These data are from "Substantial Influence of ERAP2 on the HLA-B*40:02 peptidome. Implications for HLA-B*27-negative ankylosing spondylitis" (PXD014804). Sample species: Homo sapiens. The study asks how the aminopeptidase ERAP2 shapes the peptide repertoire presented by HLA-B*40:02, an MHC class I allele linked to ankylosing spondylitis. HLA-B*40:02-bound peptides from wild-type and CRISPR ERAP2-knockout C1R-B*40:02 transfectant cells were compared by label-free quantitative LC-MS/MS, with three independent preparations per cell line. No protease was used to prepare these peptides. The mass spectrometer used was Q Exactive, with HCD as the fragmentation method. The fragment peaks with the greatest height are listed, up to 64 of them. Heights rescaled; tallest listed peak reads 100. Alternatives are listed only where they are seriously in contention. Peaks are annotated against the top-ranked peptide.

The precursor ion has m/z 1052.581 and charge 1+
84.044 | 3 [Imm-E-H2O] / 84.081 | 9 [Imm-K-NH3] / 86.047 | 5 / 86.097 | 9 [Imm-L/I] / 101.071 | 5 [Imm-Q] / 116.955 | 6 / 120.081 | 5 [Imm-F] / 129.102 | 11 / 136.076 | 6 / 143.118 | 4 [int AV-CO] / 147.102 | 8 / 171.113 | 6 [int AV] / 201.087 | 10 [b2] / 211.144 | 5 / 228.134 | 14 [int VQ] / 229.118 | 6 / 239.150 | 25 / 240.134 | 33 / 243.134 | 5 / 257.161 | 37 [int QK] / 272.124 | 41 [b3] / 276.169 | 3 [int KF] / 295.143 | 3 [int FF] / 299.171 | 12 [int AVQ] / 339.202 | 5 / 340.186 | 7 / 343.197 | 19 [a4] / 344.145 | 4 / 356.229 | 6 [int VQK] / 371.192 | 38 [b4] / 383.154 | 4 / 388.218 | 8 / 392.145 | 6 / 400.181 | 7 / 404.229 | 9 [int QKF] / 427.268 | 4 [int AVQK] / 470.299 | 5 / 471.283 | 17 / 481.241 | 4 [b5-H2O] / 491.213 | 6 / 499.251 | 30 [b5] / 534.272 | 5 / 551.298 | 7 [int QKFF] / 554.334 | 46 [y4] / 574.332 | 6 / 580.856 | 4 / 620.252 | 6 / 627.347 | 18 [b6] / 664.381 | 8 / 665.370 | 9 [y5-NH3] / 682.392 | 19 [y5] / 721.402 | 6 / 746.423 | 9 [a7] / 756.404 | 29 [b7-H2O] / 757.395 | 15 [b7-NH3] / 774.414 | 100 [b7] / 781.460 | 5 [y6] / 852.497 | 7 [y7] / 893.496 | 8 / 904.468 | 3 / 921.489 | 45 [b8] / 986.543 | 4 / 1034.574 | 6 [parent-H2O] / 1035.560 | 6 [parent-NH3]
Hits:
  AEAVQKFFL (0.99)
Mods: none | Molecular formula: C51H77N11O13 | Theoretical neutral mass: 1051.5702 Da | Matched intensity: 72% | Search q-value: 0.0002 | Taxon: Homo sapiens | Order taken from the database: A1-E2